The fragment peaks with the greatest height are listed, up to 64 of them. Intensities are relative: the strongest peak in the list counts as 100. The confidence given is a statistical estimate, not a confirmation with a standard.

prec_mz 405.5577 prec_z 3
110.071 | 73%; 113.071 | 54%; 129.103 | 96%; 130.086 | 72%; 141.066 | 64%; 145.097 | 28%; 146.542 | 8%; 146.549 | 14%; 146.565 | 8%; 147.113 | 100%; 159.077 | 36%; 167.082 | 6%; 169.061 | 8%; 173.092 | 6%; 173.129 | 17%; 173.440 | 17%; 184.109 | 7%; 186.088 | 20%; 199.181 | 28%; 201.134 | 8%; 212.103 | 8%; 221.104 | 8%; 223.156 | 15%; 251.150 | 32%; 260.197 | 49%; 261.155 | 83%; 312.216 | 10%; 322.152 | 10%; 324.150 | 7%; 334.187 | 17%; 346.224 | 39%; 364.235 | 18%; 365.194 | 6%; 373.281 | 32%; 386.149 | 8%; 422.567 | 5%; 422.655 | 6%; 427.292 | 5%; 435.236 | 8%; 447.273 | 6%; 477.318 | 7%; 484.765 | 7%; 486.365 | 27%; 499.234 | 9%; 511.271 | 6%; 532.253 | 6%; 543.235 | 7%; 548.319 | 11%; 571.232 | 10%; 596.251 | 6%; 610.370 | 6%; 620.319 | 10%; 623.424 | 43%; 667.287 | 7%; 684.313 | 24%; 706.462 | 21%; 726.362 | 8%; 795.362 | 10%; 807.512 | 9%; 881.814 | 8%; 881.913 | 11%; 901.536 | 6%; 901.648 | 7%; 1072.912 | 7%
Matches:
  GTANTM(+15.99)HLLIK 0.99
Elemental formula: C52H91N15O16S; Monoisotopic mass: 1213.6489 Da; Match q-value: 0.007; From protein: Rho GTPase-activating protein 18 (ARHGAP18, Q8N392); Protein's organism: Homo sapiens; Stretches of unproven order: G1-T2, A3-M6
Ion assignments: 147.11 y1 +K | 260.20 y2 +I | 373.28 y3 +L | 486.37 y4 +L | 623.42 y5 +H | 312.22 y5 2+ | 159.08 b2 +GT | 129.10 y1-H2O | 130.09 y1-NH3 | 706.46 y6-CH4SO | 807.51 y7-CH4SO | 484.77 y8-NH3 2+ | 141.07 b2-H2O | 212.10 b3-H2O | 364.24 internal HLL | 386.15 internal TM(+15.99)H | 477.32 internal HLLI | 499.23 internal TM(+15.99)HL | 511.27 internal M(+15.99)HLL | 110.07 imm(H)

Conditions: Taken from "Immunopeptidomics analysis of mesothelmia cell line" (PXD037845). The sample derives from Homo sapiens. Which protease was used? None; the peptides were measured undigested. Instrument: Orbitrap Fusion.